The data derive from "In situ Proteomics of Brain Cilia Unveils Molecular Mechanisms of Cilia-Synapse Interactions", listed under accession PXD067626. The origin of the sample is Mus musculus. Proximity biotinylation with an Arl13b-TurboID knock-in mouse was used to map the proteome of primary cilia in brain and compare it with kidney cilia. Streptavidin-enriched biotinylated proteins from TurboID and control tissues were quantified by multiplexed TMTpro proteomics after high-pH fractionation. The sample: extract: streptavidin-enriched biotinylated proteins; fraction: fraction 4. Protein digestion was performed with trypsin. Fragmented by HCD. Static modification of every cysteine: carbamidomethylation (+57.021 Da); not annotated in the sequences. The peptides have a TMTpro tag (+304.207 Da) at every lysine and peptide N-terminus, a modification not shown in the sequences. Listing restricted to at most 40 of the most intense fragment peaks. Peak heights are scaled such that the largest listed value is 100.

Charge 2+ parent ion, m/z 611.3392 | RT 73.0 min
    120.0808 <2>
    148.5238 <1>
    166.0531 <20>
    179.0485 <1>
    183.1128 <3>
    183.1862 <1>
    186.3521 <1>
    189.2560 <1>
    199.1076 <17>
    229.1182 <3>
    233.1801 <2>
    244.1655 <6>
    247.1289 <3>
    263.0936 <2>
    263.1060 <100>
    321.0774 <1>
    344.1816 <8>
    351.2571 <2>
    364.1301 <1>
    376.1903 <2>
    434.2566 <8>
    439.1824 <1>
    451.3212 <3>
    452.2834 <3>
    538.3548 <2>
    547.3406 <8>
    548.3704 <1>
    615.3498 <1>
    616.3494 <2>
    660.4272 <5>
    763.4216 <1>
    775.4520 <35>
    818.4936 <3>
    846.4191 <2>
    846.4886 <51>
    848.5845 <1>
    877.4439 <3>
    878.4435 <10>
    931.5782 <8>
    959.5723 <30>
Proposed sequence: ELLDALPM(ox)
Conf.: 0.99
Lower-ranked matches: n/a
Calculated mass: 1220.6647 Da
Explained intensity: 81%
Protein's organism: Mus musculus
Residues whose order the peaks leave open: none
Peak identities:
    120.0808 <2> n/a
    148.5238 <1> n/a
    166.0531 <20> y1
    179.0485 <1> n/a
    183.1128 <3> n/a
    183.1862 <1> n/a
    186.3521 <1> n/a
    189.2560 <1> n/a
    199.1076 <17> y2-CH4SO
    229.1182 <3> int LD
    233.1801 <2> n/a
    244.1655 <6> n/a
    247.1289 <3> n/a
    263.0936 <2> n/a
    263.1060 <100> y2
    321.0774 <1> n/a
    344.1816 <8> n/a
    351.2571 <2> n/a
    364.1301 <1> n/a
    376.1903 <2> y3
    434.2566 <8> b1
    439.1824 <1> n/a
    451.3212 <3> n/a
    452.2834 <3> n/a
    538.3548 <2> n/a
    547.3406 <8> b2
    548.3704 <1> n/a
    615.3498 <1> n/a
    616.3494 <2> n/a
    660.4272 <5> b3
    763.4216 <1> n/a
    775.4520 <35> b4
    818.4936 <3> a5
    846.4191 <2> n/a
    846.4886 <51> b5
    848.5845 <1> n/a
    877.4439 <3> n/a
    878.4435 <10> n/a
    931.5782 <8> a6
    959.5723 <30> b6